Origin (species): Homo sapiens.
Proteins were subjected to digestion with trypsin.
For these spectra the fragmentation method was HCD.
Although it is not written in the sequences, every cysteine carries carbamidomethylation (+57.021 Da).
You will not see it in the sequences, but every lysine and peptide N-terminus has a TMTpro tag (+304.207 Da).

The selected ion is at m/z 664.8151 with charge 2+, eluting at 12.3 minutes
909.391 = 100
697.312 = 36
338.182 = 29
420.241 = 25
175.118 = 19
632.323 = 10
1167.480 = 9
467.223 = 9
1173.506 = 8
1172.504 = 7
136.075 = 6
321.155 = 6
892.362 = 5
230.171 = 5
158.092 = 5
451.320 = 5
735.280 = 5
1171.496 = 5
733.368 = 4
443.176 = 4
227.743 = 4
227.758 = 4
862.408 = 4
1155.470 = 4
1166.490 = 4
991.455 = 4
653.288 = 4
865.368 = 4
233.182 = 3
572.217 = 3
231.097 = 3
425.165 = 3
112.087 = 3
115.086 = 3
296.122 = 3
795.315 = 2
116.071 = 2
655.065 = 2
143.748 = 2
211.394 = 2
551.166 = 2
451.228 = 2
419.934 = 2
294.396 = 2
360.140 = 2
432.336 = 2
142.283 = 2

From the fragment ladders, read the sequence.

Precursor neutral mass is 1327.616 Da (m/z 664.8151, charge state 2+).

For the y series, read from the C-terminus and start from water plus a proton (19.018):
y1 175.118: +156.100 = R
y2 338.182: +163.064 = Y
y3 467.223: +129.041 = E
y5 697.312: +230.089 = a gap consistent with E + T, or M + V
y7 909.391: +212.079 = a gap consistent with D + P
Difference between MH+ and the last y ion: 419.23 = D with the terminal +304.21

Reading the b ions from the N-terminus, with a proton (1.007) as the start:
b1 420.241: +419.234 = D with the terminal +304.21
b3 632.323: +212.082 = a gap consistent with D + P
b4 733.368: +101.045 = T
b5 862.408: +129.040 = E
b6 991.455: +129.047 = E
What remains between the final b ion and the whole peptide (MH+, less water)? 319.16 = a gap consistent with R + Y

From these steps alone: D<212.082>TEEYR.

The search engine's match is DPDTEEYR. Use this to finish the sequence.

The gap of 212.082 is PD, calculated 212.080.
The whole peptide comes to 1327.622 Da, against 1327.616 measured.

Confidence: 0.99
Matched peaks: 909.391 is y7, 697.312 is y5, 338.182 is y2, 420.241 is b1, 175.118 is y1, 632.323 is b3, 467.223 is y3, 136.075 is imm Y, 321.155 is y2-17, 892.362 is y7-17, 158.092 is y1-17, 735.280 is internal PDTEEY, 733.368 is b4, 443.176 is internal PDTE, 862.408 is b5, 991.455 is b6, 572.217 is internal PDTEE, 231.097 is internal TE, 112.087 is imm R-17, 795.315 is y6-17, 360.140 is internal TEE